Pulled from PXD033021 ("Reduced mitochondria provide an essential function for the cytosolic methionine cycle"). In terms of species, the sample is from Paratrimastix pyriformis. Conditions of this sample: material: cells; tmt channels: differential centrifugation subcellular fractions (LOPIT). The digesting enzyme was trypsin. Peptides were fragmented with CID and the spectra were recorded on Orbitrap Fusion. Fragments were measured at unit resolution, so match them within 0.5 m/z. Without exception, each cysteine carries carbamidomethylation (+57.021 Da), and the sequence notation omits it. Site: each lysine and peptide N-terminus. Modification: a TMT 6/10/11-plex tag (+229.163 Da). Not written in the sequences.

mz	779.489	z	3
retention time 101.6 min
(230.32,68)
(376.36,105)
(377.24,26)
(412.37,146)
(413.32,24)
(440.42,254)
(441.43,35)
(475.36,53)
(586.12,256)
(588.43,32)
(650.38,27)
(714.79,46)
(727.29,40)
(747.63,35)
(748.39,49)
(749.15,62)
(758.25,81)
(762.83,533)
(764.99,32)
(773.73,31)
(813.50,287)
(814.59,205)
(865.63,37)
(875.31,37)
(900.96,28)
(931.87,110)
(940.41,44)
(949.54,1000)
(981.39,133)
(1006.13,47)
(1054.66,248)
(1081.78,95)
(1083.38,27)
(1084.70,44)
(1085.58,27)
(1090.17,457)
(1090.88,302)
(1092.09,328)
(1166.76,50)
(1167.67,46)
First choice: PIPATISQEKPQLVK
Estimated probability: 99%
Calculated mass: 2335.4448 Da; Species: Paratrimastix pyriformis; Precursor neutral mass: 2335.445 Da
Identified fragments: y1 (376.36), y2 (475.36), y3 (588.43), y5 (813.50), y6^2 (586.12), y7^2 (650.38), y8^2 (714.79), y9^2 (758.25), y13^2 (949.54), b2 (440.42), b9 (1166.76), b10^2 (762.83), b12^2 (875.31), b13^2 (931.87), b14^2 (981.39), y9-H2O^2 (749.15), a2 (412.37), precursor-H2O^3 (773.73), y1 isotope (377.24), b2 isotope (441.43), b9 isotope (1167.67)